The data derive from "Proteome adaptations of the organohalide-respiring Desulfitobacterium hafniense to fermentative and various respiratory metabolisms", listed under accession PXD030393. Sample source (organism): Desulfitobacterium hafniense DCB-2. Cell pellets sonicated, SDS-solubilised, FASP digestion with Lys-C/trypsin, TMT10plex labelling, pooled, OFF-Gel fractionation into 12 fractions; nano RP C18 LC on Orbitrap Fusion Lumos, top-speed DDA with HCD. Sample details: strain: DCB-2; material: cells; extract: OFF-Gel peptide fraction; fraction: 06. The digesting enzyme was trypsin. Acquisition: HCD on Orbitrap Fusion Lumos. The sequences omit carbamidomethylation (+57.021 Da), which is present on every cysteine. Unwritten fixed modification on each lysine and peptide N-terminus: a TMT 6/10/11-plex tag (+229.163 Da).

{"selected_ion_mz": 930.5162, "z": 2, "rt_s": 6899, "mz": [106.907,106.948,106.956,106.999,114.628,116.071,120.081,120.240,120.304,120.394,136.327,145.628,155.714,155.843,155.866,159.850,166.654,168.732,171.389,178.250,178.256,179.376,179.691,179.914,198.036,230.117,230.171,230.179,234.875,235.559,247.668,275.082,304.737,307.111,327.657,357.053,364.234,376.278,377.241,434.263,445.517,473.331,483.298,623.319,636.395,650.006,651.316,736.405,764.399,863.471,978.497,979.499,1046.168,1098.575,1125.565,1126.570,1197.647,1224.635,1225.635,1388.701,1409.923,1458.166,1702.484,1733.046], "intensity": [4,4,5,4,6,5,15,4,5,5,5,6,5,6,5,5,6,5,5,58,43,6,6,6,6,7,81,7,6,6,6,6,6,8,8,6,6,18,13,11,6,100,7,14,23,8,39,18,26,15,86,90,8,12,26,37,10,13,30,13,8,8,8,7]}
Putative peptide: FGGCLVDFVYPK (0.99)
Theoretical neutral mass: 1859.0057 Da
Precursor error: +6.5 ppm
Intensity explained: 57%
Backbone bonds with an ion: 10 of 11
Protein match: 4Fe-4S ferredoxin-type domain-containing protein (Dhaf_3083, B8G045)
Protein positions: 477-488
Neutral mass: 1859.018 Da
Order not shown by the fragments: G3-C4
Fragment ions: {"immonium F": 120.081, "whole tag": 230.171, "internal GGC": 275.082, "y1": 376.278, "b1": 377.241, "b2": 434.263, "y2": 473.331, "a4": 623.319, "y3": 636.395, "b4": 651.316, "a5": 736.405, "b5": 764.399, "b6": 863.471, "b7": 978.497, "b7 13C": 979.499, "b8": 1125.565, "b9": 1224.635}